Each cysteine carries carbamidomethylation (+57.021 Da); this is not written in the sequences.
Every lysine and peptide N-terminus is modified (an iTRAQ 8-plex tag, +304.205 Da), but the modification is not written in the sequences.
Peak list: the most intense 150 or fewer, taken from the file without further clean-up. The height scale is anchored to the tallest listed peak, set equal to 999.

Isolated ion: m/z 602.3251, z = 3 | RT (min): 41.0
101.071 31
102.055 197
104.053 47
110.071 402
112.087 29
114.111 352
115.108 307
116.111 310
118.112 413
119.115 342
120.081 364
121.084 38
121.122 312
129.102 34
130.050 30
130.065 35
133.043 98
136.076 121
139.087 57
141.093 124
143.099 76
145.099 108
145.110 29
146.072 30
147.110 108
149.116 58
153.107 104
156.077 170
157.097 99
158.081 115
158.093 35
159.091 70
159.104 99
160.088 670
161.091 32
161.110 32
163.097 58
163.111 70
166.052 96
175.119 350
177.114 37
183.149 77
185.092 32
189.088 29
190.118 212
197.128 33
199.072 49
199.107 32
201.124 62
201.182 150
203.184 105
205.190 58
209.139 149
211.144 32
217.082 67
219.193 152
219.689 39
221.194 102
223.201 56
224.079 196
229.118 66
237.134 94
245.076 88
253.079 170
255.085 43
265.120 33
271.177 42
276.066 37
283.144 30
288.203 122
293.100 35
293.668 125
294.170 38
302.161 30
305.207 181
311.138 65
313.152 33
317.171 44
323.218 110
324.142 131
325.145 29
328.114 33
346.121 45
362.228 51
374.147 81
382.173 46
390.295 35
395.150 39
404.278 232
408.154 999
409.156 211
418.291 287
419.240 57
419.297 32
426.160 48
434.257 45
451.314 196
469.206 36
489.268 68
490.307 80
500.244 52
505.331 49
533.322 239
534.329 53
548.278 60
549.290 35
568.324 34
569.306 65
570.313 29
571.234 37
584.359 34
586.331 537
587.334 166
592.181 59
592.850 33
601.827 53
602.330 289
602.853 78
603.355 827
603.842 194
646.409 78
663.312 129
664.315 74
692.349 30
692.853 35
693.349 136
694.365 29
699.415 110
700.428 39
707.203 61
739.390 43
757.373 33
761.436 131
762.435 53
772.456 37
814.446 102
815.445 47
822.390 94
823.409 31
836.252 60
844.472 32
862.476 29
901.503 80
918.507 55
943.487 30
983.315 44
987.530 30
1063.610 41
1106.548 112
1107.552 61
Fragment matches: 102.055 [imm(E)] | 112.087 [imm(R-17)] | 114.111 [reporter] | 115.108 [reporter] | 116.111 [reporter] | 118.112 [reporter] | 119.115 [reporter] | 121.122 [reporter] | 158.093 [y1-17] | 175.119 [y1] | 293.668 [y5(2+)] | 294.170 [y5(2+) isotope] | 313.152 [int PTN] | 404.278 [b1] | 489.268 [y4] | 505.331 [a2] | 533.322 [b2] | 534.329 [b2 isotope] | 568.324 [y5-18] | 569.306 [y5-17] | 570.313 [y5-17 isotope] | 586.331 [y5] | 587.334 [y5 isotope] | 646.409 [b3] | 692.349 [y12-18(2+)] | 692.853 [y12-18(2+) isotope] | 699.415 [y6] | 761.436 [b4] | 762.435 [b4 isotope] | 814.446 [y7] | 815.445 [y7 isotope] | 844.472 [b5-18] | 862.476 [b5] | 943.487 [y8] | 1106.548 [b7] | 1107.552 [b7 isotope]
Peptide: VELDTEDLPTNVR, probability 99%
Chemical formula: C70[13C]7H129N20[15N]O28
Monoisotopic mass: 1803.9521 Da
Explained intensity: 31%
Protein's organism: Penaeus vannamei
Residues whose order the peaks leave open: T10-V12

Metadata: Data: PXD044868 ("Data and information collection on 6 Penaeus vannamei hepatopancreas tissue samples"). The biological material was derived from Penaeus vannamei. Conditions of this sample: material: hepatopancreas; treatment: white spot syndrome virus infection; time: 12 h post infection. Protease for the digest: trypsin. Instrument = Q Exactive HF.